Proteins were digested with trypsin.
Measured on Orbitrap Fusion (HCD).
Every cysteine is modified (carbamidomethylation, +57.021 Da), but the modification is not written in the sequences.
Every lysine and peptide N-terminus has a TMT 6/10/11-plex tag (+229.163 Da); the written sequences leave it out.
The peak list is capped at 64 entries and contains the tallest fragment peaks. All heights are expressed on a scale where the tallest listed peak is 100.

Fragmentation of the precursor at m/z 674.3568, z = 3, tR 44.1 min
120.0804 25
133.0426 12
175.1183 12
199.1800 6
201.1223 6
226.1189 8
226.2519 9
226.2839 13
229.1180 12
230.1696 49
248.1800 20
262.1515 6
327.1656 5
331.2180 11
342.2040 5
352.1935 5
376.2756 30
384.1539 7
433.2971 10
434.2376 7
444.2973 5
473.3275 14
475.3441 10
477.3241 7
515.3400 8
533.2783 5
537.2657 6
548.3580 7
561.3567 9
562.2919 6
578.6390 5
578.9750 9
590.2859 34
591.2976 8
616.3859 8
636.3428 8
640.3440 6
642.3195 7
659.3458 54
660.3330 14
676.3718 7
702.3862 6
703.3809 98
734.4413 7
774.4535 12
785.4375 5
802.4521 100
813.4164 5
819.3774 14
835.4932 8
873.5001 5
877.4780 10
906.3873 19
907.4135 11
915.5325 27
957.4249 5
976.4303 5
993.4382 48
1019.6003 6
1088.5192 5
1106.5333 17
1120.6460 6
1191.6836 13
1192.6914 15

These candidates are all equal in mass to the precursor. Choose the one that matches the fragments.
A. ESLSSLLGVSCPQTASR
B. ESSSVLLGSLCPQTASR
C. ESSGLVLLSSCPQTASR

Option C.

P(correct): 99%
Fragment assignments:
mz,ion
802.4521,b6
703.3809,b5
659.3458,y6
230.1696,intact tag
993.4382,y9
915.5325,b7
1106.5333,y10
819.3774,y7
133.0426,imm C(cam)
774.4535,a6
175.1183,y1
331.2180,a1
226.1189,int(PQ)
642.3195,y6-17
434.2376,y4
562.2919,y5
201.1223,int(LS)
262.1515,y2
327.1656,int(PQT)
976.4303,y9-17
533.2783,b3
1088.5192,y10-18